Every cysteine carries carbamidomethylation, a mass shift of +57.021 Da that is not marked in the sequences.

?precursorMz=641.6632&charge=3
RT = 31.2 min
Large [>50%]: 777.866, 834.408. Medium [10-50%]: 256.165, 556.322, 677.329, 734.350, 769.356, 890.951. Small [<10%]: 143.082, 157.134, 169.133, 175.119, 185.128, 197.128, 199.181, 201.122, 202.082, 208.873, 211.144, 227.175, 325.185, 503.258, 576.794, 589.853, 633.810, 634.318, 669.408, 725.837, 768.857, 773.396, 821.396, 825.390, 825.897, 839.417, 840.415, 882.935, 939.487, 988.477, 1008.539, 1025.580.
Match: AALLSNSNFGSAPSSSSR(me)R
Chance of being right: 0.80
Competing matches: other (prob. 0.20)
Annotated peaks: b2+ 143.082, internal AL-CO 157.134, y1+ 175.119, internal AL 185.128, internal LL-CO 199.181, internal LS 201.122, internal SN 202.082, internal LL 227.175, b3+ 256.165, y10++ 503.258, y11++ 576.794, y12++ 633.810, y13++ 677.329, y14-NH3++ 725.837, y14++ 734.350, y15-H2O++ 768.857, y15-NH3++ 769.356, y7-NH3+ 773.396, y15++ 777.866, y16-NH3++ 825.897, y16++ 834.408, y17++ 890.951, y10-NH3+ 988.477

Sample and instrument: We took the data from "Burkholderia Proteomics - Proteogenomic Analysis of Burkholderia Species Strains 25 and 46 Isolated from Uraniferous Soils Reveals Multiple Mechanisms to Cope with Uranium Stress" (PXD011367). This one is from Burkholderia sp. H5.7(2011). The sample: strain: SRS-46; genome: SAMN08567954; material: cells; treatment: uranyl nitrate; dose: 1000 µM uranium; time: 1 day; medium: 4 M medium with 0.04% yeast extract. The proteins had been digested by trypsin. For these measurements the instrument was Q Exactive.